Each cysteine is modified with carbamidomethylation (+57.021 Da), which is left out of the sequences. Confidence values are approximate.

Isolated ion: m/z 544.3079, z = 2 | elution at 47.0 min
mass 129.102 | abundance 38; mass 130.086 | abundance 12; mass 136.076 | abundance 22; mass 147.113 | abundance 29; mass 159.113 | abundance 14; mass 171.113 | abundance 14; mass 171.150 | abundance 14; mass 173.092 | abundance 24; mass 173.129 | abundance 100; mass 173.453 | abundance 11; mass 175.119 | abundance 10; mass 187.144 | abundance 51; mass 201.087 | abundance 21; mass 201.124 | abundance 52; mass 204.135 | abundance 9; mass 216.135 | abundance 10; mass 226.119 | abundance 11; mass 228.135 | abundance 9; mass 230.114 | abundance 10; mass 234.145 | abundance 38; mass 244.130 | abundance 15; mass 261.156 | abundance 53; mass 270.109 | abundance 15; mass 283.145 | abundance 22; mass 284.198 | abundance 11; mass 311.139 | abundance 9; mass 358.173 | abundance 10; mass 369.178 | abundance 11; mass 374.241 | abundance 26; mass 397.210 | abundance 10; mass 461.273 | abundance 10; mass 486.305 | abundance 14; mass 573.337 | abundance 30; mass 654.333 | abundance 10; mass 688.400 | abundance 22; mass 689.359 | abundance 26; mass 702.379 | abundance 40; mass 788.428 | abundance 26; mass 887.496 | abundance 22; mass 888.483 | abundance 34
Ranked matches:
#1 SIVVNNSNIK (fairly confident)
Chemical formula: C46H82N14O16
Calculated monoisotopic mass: 1086.6033 Da
Precursor mass error: -1.9 ppm
Bonds covered: 6 of 9
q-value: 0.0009
From protein: Peptidase S8/S53 domain-containing protein (HMPREF0397_1983, D5RFJ8)
Order not fixed by the main ion series: S1-I2, N8-I9
Peak assignments: y1-H2O (129.102) | y1-NH3 (130.086) | y1 (147.113) | a2 (173.129) | b2 (201.124) | y3 (374.241) | y4 (461.273) | y6 (689.359) | y7 (788.428) | y8 (887.496)
Further peaks fit a co-eluting peptide: AESVESPITR (2+, m/z 544.78): y1 (175.119) | b2 (201.087) | y4 (486.305) | y5 (573.337) | y6 (702.379) | y8 (888.483)

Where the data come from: The origin of the sample is Fusobacterium nucleatum subsp. nucleatum ATCC 23726. Experimental condition: strain: ATCC 23726; material: cells; genome: NZ_CP028109.1. Enzyme used for proteolysis: trypsin. These are HCD spectra acquired on Orbitrap Fusion.